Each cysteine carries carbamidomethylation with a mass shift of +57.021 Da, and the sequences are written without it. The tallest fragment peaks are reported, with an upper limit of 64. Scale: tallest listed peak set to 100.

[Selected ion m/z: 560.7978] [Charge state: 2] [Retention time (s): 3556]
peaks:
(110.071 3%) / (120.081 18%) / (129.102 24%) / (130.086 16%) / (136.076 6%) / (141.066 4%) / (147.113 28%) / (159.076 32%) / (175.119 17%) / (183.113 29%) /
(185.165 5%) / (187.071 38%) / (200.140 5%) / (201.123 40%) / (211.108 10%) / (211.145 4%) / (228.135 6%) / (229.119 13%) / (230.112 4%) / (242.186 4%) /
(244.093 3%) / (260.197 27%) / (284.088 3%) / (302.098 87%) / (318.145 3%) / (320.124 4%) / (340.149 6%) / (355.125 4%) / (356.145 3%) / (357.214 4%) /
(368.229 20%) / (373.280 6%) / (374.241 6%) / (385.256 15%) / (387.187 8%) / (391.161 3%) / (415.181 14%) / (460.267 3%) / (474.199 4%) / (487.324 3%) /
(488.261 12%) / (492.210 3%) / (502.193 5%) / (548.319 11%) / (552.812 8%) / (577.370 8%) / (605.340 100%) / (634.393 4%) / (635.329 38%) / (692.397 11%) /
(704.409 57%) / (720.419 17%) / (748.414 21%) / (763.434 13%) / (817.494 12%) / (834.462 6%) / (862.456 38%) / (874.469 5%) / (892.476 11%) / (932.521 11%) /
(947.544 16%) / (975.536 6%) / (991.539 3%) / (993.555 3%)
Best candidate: EVEADGFILK
Assignment confidence: 99%
Other candidates: none found
Calculated monoisotopic mass: 1119.5812 Da
Precursor mass error: -0.1 ppm
Explained intensity: 28%
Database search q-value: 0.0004
Observed mass: 1119.581 Da
Assigned peaks: 120.081 -> immonium F, 129.102 -> y1-H2O, 130.086 -> y1-NH3, 147.113 -> y1, 201.123 -> a2, 211.108 -> b2-H2O, 229.119 -> b2, 242.186 -> y2-H2O, 244.093 -> internal ADG, 260.197 -> y2, 320.124 -> internal DGF, 340.149 -> b3-H2O, 373.280 -> y3, 391.161 -> internal ADGF, 415.181 -> internal VEAD, 577.370 -> y5, 692.397 -> y6, 763.434 -> y7, 874.469 -> y8-H2O, 892.476 -> y8, 991.539 -> y9
Likely interfering peptide: RSPFFINLK/2 at m/z 561.33, with 374.241 -> y3, 487.324 -> y4, 488.261 -> b4, 634.393 -> y5, 635.329 -> b5, 748.414 -> b6, 862.456 -> b7, 975.536 -> b8

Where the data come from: Proteolysis was carried out with trypsin. Acquisition: HCD on Orbitrap Exploris 480.